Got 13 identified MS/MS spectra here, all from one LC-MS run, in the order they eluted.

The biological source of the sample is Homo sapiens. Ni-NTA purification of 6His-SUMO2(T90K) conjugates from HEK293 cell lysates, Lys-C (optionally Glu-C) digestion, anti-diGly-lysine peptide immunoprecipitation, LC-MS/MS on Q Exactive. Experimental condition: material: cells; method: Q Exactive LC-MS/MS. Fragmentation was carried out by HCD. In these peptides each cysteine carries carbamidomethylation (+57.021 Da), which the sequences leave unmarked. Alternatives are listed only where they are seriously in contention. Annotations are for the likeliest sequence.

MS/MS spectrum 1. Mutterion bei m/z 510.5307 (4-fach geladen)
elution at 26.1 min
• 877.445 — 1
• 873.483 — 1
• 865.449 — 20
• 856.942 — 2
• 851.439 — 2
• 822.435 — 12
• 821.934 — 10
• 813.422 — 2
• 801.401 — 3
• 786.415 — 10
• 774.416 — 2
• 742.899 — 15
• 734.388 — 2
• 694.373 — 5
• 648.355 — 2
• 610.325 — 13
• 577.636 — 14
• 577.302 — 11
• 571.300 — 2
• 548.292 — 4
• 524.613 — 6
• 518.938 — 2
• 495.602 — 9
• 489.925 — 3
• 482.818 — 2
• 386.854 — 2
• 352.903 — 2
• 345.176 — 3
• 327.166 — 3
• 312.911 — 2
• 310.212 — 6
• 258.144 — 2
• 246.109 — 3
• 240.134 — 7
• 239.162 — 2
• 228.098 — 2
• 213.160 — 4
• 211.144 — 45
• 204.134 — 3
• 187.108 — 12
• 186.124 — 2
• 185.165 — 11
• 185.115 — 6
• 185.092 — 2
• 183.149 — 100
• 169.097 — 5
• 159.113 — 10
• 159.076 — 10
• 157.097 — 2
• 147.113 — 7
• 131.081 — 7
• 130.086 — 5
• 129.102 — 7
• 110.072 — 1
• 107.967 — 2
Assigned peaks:
147.113	y1
204.134	y2
877.445	y9
694.373	y14++
742.899	y15++
495.602	y15+++
786.415	y16++
524.613	y16+++
821.934	y17++
548.292	y17+++
865.449	y18++
577.302	y18+++
610.325	y19+++
211.144	b2
310.212	b3
129.102	y1-H2O
130.086	y1-NH3
186.124	y2-H2O
187.108	y2-NH3
734.388	y15-NH3++
813.422	y17-NH3++
856.942	y18-NH3++
183.149	a2
131.081	int(SA-CO)
157.097	int(SP-CO)
159.076	int(SA)
185.092	int(SP)
185.165	int(IV-CO)
213.160	int(IV)
228.098	int(SAS-H2O)
240.134	int(VSA-H2O)
246.109	int(SAS)
258.144	int(VSA)
345.176	int(VSAS)
577.636	y18+++ isotope
822.435	y17++ isotope
Peptide matches:
- PIVSASPPSRAVAGSRSSQGK [90%]
Order not fixed by the main ion series: P1-I2, P8-V12, A13-Q19

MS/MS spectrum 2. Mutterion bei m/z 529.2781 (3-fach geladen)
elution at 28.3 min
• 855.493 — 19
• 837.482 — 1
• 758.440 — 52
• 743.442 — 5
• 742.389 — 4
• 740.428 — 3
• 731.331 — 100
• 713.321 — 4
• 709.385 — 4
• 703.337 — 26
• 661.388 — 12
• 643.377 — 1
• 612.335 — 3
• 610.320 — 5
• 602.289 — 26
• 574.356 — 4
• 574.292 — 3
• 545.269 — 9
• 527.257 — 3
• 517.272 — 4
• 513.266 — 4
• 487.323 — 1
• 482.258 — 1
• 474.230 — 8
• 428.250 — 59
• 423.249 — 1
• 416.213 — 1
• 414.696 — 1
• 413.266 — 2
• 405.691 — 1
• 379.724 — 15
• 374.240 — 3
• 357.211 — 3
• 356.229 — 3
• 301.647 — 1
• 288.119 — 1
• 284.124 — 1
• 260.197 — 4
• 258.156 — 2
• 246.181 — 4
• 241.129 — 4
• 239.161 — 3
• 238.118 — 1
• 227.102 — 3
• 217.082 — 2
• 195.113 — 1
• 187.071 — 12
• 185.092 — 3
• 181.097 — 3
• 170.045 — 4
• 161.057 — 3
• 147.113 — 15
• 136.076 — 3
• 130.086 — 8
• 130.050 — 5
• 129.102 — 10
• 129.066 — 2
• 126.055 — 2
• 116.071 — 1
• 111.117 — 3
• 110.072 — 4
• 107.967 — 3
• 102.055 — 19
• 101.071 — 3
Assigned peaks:
147.113	y1
246.181	y2
374.240	y3
487.323	y4
574.356	y5
661.388	y6
758.440	y7
379.724	y7++
855.493	y8
428.250	y8++
258.156	b2
474.230	b4
545.269	b5
602.289	b6
301.647	b6++
731.331	b7
414.696	b8++
129.102	y1-H2O
130.086	y1-NH3
356.229	y3-H2O
357.211	y3-NH3
643.377	y6-H2O
740.428	y7-H2O
837.482	y8-H2O
241.129	b2-NH3
527.257	b5-H2O
713.321	b7-H2O
405.691	b8-H2O++
517.272	a5
574.292	a6
703.337	a7
129.066	int(AG)
185.092	int(PS)
187.071	int(GE)
195.113	int(PP)
217.082	int(SE)
227.102	int(EP)
284.124	int(GEP)
288.119	int(SEA)
416.213	int(SSLQ)
482.258	int(PPSSL)
513.266	int(PSSLQ)
610.320	int(PPSSLQ)
612.335	int(PSSLQV)
101.071	immonium Q
102.055	immonium E
Peptide matches:
- TRSEAGEPPSSLQVK [99%]
Order not fixed by the main ion series: T1-R2, S3-E4

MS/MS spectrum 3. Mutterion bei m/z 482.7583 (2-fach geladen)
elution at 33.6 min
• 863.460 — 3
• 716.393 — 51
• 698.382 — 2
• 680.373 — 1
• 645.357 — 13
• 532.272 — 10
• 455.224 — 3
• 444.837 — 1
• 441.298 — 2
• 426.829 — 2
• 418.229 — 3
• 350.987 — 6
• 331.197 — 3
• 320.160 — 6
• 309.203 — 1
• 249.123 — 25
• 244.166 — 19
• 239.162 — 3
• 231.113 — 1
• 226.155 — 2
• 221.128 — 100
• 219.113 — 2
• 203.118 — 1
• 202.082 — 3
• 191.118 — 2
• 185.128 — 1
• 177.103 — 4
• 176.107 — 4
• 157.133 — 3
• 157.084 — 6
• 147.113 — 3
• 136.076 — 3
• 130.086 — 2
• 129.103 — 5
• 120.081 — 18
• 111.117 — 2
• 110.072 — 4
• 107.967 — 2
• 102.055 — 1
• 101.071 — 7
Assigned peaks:
147.113	y1
244.166	y2
331.197	y3
418.229	y4
532.272	y5
645.357	y6
716.393	y7
863.460	y8
249.123	b2
320.160	b3
129.103	y1-H2O
130.086	y1-NH3
226.155	y2-H2O
698.382	y7-H2O
231.113	b2-H2O
221.128	a2
157.133	int(AI-CO)
185.128	int(AI)
191.118	int(FA-CO)
202.082	int(NS)
219.113	int(FA)
120.081	immonium F
Peptide matches:
- TFAINSSPK [99%]
Order not fixed by the main ion series: none

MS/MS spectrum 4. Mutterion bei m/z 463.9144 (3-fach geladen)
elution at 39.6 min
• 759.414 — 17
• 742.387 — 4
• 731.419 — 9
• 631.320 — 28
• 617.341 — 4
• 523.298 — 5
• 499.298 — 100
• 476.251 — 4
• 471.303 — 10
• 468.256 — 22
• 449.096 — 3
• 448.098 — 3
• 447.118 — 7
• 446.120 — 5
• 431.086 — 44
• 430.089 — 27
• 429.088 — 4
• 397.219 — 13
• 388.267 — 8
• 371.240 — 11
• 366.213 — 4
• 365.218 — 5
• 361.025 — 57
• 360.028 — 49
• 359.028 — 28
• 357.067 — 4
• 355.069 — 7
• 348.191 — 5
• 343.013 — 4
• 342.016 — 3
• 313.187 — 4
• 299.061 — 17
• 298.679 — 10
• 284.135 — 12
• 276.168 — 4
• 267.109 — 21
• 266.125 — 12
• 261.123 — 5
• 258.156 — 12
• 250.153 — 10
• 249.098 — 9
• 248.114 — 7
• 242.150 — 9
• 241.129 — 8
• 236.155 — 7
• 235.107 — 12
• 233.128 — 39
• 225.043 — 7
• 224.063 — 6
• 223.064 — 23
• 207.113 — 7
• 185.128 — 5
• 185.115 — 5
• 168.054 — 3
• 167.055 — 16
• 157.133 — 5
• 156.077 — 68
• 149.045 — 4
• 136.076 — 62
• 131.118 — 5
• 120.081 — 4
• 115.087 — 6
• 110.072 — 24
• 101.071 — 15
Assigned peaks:
156.077	y1
284.135	y2
397.219	y3
468.256	y4
631.320	y5
258.156	b2
371.240	b3
499.298	b4
250.153	b4++
298.679	b5++
759.414	b6
266.125	y2-H2O
267.109	y2-NH3
241.129	b2-NH3
742.387	b6-NH3
471.303	a4
731.419	a6
157.133	int(AL-CO)
185.128	int(AL)
207.113	int(YA-CO)
233.128	int(PY-CO)
235.107	int(YA)
242.150	int(IQ)
261.123	int(PY)
313.187	int(ALQ)
348.191	int(YAL)
476.251	int(YALQ)
101.071	immonium Q
110.072	immonium H
136.076	immonium Y
Peptide matches:
- TRIQPYYALQH [99%]
Order not fixed by the main ion series: T1-R2

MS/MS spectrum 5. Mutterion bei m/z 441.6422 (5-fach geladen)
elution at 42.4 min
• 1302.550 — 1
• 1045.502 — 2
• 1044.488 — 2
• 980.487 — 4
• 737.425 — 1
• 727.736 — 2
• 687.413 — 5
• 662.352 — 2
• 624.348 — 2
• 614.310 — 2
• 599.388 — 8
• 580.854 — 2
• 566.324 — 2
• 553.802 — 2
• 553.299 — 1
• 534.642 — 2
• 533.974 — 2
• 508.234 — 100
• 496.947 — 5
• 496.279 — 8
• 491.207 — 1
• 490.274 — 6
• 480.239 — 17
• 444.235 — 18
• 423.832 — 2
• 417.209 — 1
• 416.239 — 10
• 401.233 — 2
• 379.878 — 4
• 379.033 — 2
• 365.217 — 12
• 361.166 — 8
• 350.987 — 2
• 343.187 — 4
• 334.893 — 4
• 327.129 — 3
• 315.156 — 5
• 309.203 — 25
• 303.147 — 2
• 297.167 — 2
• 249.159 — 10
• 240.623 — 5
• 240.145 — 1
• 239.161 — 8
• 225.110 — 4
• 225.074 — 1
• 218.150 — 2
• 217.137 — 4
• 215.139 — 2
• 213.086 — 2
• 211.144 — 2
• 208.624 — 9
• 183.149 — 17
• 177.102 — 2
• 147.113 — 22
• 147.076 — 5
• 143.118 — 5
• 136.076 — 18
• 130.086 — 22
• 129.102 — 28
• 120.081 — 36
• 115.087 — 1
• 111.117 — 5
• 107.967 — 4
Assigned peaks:
147.113	y1
218.150	y2
365.217	y3
240.623	y4++
580.854	y9++
496.279	y13+++
533.974	y14+++
566.324	y15+++
361.166	b3
508.234	b4
303.147	b5++
1044.488	b10
129.102	y1-H2O
130.086	y1-NH3
416.239	y7-NH3++
240.145	b2-CH4SO
297.167	b3-CH4SO
444.235	b4-CH4SO
491.207	b4-NH3
480.239	a4
183.149	int(PL-CO)
211.144	int(PL)
213.086	int(PD)
327.129	int(GGPD)
120.081	immonium F
Peptide matches:
- M[+15.9949]RGFPLGGPDRRLRVDFAK [99%]
Order not fixed by the main ion series: M1-G3, G7-D10, R11-V15

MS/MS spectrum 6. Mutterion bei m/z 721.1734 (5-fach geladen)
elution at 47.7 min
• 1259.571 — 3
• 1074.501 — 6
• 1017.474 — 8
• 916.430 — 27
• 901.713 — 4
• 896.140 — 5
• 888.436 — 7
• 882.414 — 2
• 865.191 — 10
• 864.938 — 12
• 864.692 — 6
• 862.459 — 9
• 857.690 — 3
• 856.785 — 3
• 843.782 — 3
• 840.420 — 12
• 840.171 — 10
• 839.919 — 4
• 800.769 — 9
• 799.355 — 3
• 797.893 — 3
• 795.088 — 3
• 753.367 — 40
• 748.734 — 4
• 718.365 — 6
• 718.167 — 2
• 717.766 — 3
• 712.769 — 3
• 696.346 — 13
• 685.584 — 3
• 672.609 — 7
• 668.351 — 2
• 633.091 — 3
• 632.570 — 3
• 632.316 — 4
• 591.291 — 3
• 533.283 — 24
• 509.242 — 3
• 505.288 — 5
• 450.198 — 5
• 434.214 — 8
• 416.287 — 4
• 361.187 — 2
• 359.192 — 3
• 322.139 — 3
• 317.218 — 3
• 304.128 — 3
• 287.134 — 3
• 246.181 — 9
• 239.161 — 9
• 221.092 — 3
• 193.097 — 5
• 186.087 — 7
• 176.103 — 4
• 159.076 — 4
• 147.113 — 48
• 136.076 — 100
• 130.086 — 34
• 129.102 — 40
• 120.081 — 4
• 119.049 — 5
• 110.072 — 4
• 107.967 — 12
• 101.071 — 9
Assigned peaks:
147.113	y1
246.181	y2
317.218	y3
416.287	y4
748.734	y20+++
800.769	y22+++
862.459	y24+++
896.140	y25+++
434.214	b3
533.283	b4
696.346	b5
753.367	b6
916.430	b7
1017.474	b8
509.242	b8++
1074.501	b9
1259.571	b11
129.102	y1-H2O
130.086	y1-NH3
505.288	a4
668.351	a5
888.436	a7
717.766	parent-NH3^5
159.076	int(TG)
186.087	int(GQ)
193.097	int(YG-CO)
221.092	int(YG)
287.134	int(TGQ)
304.128	int(GYT-H2O)
322.139	int(GYT)
450.198	int(YTGQ)
101.071	immonium Q
120.081	immonium F
136.076	immonium Y
Peptide matches:
- RYNVYGYTGQGVFSNVVRARDNARANQEVAVK [90%]
Order not fixed by the main ion series: R1-N3, F13-E28

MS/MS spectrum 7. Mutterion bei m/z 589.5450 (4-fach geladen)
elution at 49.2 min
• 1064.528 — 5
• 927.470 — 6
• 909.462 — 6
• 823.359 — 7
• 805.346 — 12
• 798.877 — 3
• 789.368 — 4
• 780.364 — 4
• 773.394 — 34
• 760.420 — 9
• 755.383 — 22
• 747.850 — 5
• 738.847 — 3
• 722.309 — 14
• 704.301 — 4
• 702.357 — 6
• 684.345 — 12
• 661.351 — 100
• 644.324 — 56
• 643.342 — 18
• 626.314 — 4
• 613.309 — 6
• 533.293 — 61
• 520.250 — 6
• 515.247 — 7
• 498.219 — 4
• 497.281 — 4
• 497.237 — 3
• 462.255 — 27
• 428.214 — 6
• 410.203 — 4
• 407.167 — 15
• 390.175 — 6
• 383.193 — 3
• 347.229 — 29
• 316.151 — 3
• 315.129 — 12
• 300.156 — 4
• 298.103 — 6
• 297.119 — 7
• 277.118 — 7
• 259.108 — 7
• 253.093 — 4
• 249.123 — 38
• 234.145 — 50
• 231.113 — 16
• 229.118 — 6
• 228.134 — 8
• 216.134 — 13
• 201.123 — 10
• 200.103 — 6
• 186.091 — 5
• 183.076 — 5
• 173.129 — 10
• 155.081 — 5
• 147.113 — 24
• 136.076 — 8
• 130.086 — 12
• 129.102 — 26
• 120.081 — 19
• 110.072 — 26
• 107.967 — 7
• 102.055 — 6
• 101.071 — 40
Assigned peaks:
147.113	y1
234.145	y2
347.229	y3
462.255	y4
533.293	y5
661.351	y6
760.420	y7
277.118	b2
702.357	b6
773.394	b7
927.470	b9
1064.528	b10
747.850	b14++
129.102	y1-H2O
130.086	y1-NH3
216.134	y2-H2O
643.342	y6-H2O
644.324	y6-NH3
259.108	b2-H2O
613.309	b5-H2O
684.345	b6-H2O
755.383	b7-H2O
909.462	b9-H2O
738.847	b14-H2O++
789.368	b15-H2O++
102.055	a1
249.123	a2
155.081	int(PG)
173.129	int(LS-CO)
200.103	int(QA)
201.123	int(LS)
228.134	int(VQ)
229.118	int(DL)
253.093	int(HD)
300.156	int(ADL)
315.129	int(QAD)
316.151	int(DLS)
407.167	int(PGHD)
428.214	int(QADL)
497.281	int(PRTAA)
520.250	int(PGHDL)
101.071	immonium Q
110.072	immonium H
120.081	immonium F
Peptide matches:
- EFPRTAAPGHDLSDTVQADLSK [99%]
Order not fixed by the main ion series: E1-F2, P3-A6, P8-G9, D11-D14

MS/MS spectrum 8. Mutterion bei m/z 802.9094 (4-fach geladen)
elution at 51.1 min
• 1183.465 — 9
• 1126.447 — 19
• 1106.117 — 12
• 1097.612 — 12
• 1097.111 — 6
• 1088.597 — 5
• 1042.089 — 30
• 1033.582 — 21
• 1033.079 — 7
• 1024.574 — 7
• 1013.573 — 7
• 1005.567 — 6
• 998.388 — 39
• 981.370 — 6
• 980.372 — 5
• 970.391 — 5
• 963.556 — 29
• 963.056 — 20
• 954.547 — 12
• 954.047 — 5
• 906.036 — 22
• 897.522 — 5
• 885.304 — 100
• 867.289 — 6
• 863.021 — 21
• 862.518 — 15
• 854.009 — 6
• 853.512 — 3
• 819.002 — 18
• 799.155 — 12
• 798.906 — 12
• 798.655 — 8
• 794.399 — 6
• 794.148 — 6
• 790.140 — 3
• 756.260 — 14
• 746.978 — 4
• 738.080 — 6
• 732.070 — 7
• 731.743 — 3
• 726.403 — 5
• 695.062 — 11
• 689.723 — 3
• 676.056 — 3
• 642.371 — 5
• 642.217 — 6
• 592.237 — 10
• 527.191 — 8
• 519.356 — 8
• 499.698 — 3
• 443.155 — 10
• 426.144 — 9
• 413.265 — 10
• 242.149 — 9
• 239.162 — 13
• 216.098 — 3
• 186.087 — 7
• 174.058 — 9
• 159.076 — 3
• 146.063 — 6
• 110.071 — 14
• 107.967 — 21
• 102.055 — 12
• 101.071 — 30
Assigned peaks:
519.356	y8++
746.978	y13++
819.002	y15++
862.518	y16++
906.036	y17++
963.056	y18++
642.371	y18+++
1013.573	y19++
676.056	y19+++
1042.089	y20++
695.062	y20+++
1106.117	y21++
174.058	b1
426.144	b3
527.191	b4
642.217	b5
756.260	b6
885.304	b7
443.155	b7++
998.388	b8
499.698	b8++
1126.447	b9
1183.465	b10
592.237	b10++
853.512	y16-H2O++
854.009	y16-NH3++
897.522	y17-NH3++
954.047	y18-H2O++
954.547	y18-NH3++
1033.079	y20-H2O++
1033.582	y20-NH3++
1097.111	y21-H2O++
1097.612	y21-NH3++
867.289	b7-H2O
980.372	b8-H2O
981.370	b8-NH3
146.063	a1
970.391	a8
798.655	parent-NH3++++
159.076	int(GT)
186.087	int(QG)
216.098	int(TN)
242.149	int(LQ)
101.071	immonium Q
102.055	immonium E
110.071	immonium H
798.906	parent-NH3++++ isotope
799.155	parent-NH3++++ 2nd isotope
863.021	y16++ isotope
963.556	y18++ isotope
Peptide matches:
- [+42.0106]-MDHTDNELQGTNSSGSLGGLDVRRRIPIK [99%]
Order not fixed by the main ion series: D2-H3, G15-S16, L17-D21, V22-K29

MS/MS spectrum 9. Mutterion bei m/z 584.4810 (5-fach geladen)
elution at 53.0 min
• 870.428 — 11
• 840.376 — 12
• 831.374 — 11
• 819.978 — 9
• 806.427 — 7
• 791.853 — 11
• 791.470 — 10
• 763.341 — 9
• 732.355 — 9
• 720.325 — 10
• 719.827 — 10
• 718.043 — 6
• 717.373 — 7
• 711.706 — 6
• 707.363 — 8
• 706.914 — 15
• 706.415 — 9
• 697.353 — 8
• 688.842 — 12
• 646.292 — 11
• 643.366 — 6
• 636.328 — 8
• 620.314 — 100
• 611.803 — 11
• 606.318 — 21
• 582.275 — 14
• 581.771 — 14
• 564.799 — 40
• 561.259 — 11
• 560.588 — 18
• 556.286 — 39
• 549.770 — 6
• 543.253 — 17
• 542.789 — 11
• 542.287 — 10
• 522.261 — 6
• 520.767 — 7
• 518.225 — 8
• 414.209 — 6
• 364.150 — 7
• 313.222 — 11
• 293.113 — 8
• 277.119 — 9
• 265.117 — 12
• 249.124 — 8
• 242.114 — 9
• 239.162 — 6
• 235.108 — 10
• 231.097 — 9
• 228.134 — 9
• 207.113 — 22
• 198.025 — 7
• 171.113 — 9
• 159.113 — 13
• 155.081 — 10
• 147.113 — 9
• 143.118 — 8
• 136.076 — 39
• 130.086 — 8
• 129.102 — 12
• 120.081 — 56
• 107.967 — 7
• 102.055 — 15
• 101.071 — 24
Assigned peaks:
147.113	y1
636.328	y4
707.363	y5
870.428	y6
581.771	y8++
646.292	y9++
719.827	y10++
763.341	y11++
791.853	y12++
840.376	y13++
560.588	y13+++
543.253	b4
520.767	b8++
556.286	b9++
620.314	b10++
697.353	b12++
129.102	y1-H2O
130.086	y1-NH3
643.366	y5-CH4SO
806.427	y6-CH4SO
549.770	y8-CH4SO++
831.374	y13-H2O++
720.325	b6-NH3
611.803	b10-NH3++
688.842	b12-NH3++
732.355	b13-NH3++
102.055	a1
155.081	int(PG)
207.113	int(SF-CO)
235.108	int(SF)
242.114	int(PGS)
249.124	int(FE-CO)
265.117	int(EY-CO)
277.119	int(FE)
293.113	int(EY)
364.150	int(SFE)
414.209	int(REQ)
518.225	int(PGSFE)
561.259	int(AM[+15.9949]RW)
101.071	immonium Q
120.081	immonium F
136.076	immonium Y
582.275	y8++ isotope
Peptide matches:
- EREQPPRFAQPGSFEYEYAM[+15.9949]RWK [99%]
Order not fixed by the main ion series: E1-Q4, P5-F8, Y16-E17, M20-W22

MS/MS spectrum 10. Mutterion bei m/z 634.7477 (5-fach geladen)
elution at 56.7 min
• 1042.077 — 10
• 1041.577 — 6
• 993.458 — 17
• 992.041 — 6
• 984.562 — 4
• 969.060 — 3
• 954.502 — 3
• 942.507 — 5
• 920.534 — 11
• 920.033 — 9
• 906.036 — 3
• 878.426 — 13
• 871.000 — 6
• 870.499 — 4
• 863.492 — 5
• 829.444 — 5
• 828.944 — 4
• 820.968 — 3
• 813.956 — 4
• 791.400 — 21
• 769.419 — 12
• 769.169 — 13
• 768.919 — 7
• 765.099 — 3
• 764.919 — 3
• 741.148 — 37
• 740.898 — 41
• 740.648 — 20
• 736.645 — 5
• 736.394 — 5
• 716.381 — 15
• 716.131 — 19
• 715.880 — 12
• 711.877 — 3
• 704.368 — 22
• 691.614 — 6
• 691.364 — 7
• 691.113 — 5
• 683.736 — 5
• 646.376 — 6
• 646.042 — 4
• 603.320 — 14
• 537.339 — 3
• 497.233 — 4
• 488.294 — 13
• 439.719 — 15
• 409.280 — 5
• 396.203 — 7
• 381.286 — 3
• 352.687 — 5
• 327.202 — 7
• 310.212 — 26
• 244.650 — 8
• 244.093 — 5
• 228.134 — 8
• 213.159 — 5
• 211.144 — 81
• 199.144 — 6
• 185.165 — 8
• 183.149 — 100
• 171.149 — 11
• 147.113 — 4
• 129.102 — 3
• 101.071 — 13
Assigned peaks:
147.113	y1
488.294	y4
244.650	y4++
603.320	y5
704.368	y6
352.687	y6++
791.400	y7
396.203	y7++
878.426	y8
439.719	y8++
993.458	y9
497.233	y9++
211.144	b2
310.212	b3
409.280	b4
537.339	b5
646.042	b18+++
683.736	b19+++
129.102	y1-H2O
183.149	a2
381.286	a4
171.149	int(VV-CO)
185.165	int(LV-CO)
199.144	int(VV)
213.159	int(LV)
228.134	int(VQ)
244.093	int(QD)
327.202	int(VVQ)
101.071	immonium Q
646.376	b18+++ isotope
Peptide matches:
- PLVVQVPTFARRSNVLTGLQDSSTDNRAK [90%]
Order not fixed by the main ion series: P1-L2, V6-G18, N26-A28

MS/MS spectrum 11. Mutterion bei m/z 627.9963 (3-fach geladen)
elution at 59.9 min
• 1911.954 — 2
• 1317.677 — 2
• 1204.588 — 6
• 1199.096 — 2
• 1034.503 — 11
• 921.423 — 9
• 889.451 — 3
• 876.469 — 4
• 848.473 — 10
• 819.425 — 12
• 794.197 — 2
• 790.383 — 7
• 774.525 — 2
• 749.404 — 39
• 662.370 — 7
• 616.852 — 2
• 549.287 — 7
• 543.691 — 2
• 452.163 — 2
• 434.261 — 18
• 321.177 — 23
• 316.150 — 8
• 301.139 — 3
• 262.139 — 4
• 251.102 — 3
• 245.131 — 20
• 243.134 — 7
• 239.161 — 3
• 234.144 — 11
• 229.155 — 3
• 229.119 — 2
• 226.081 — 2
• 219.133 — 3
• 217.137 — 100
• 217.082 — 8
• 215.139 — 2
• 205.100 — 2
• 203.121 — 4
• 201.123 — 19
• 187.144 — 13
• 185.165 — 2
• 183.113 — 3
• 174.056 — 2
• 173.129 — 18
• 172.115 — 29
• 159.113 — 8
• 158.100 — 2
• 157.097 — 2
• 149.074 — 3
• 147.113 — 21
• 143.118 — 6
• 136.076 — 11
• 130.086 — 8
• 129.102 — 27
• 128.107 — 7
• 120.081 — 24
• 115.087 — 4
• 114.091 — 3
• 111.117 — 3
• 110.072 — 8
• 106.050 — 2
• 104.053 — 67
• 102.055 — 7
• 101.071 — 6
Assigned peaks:
147.113	y1
234.144	y2
321.177	y3
434.261	y4
549.287	y5
662.370	y6
749.404	y7
848.473	y8
819.425	y14++
245.131	b2
921.423	b7
1034.503	b8
129.102	y1-H2O
130.086	y1-NH3
217.137	a2
173.129	int(SL-CO)
183.113	int(SL-H2O)
201.123	int(SL)
215.139	int(LE-CO)
229.119	int(LD)
243.134	int(LE)
316.150	int(SLD)
102.055	immonium E
104.053	immonium M
136.076	immonium Y
Peptide matches:
- MLENYRNLVSLDISSK [99%]
Order not fixed by the main ion series: M1-L2, E3-N7

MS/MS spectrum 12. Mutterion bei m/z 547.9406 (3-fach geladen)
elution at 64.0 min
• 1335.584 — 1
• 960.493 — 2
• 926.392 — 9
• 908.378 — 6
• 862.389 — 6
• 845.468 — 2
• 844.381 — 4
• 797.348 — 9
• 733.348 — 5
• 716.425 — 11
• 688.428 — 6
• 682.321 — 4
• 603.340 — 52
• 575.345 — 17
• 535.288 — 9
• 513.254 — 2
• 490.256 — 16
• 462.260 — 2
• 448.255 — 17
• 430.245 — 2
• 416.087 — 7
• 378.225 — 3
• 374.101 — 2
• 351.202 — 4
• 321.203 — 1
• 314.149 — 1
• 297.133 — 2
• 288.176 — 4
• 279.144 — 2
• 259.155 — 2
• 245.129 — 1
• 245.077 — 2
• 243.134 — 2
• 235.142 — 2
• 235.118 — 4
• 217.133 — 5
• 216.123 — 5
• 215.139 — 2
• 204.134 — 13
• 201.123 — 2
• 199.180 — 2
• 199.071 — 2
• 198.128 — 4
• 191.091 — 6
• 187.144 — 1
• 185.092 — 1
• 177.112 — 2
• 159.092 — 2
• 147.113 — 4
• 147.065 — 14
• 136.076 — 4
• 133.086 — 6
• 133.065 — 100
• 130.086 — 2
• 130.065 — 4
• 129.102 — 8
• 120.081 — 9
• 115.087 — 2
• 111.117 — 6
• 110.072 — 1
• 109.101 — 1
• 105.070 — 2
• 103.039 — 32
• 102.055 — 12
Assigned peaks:
147.113	y1
204.134	y2
351.202	y3
448.255	y4
535.288	y5
682.321	y6
797.348	y7
926.392	y8
490.256	b3
603.340	b4
716.425	b5
845.468	b6
960.493	b7
129.102	y1-H2O
130.086	y1-NH3
430.245	y4-H2O
733.348	y7-CH4SO
862.389	y8-CH4SO
908.378	y8-H2O
462.260	a3
575.345	a4
688.428	a5
102.055	immonium E
120.081	immonium F
159.092	immonium W
Peptide matches:
- RFWIIEDM[+15.9949]SPFGK [99%]
Order not fixed by the main ion series: R1-W3

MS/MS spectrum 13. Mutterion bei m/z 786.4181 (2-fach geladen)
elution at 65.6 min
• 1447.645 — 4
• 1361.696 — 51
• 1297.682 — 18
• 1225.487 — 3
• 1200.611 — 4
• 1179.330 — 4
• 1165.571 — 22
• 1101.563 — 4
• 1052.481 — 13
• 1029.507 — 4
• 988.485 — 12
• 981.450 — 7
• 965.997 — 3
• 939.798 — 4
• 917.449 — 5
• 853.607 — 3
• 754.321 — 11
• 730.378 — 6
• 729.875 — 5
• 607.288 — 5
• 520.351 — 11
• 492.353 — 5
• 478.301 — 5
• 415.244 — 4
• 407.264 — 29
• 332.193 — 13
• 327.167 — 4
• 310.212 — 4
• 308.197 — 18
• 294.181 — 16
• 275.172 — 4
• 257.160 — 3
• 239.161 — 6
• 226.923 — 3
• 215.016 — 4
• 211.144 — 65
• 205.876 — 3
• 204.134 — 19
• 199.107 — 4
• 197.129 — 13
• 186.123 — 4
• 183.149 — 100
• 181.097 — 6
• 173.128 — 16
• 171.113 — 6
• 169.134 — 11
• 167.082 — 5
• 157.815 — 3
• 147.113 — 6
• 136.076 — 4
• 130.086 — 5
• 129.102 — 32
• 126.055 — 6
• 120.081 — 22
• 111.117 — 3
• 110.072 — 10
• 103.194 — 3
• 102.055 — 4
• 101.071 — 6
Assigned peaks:
147.113	y1
204.134	y2
275.172	y3
332.193	y4
607.288	y7
754.321	y8
981.450	y10
1052.481	y11
1165.571	y12
1361.696	y14
729.875	y15++
211.144	b2
308.197	b3
407.264	b4
520.351	b5
129.102	y1-H2O
130.086	y1-NH3
186.123	y2-H2O
257.160	y3-H2O
917.449	y10-CH4SO
988.485	y11-CH4SO
183.149	a2
492.353	a5
169.134	int(PV-CO)
197.129	int(PV)
294.181	int(PPV)
310.212	int(PVL)
478.301	int(PPVLA)
730.378	y15++ isotope
Peptide matches:
- LPPVLANLM[+15.9949]GSMGAGK [99%]
Order not fixed by the main ion series: N7-L8, G10-M12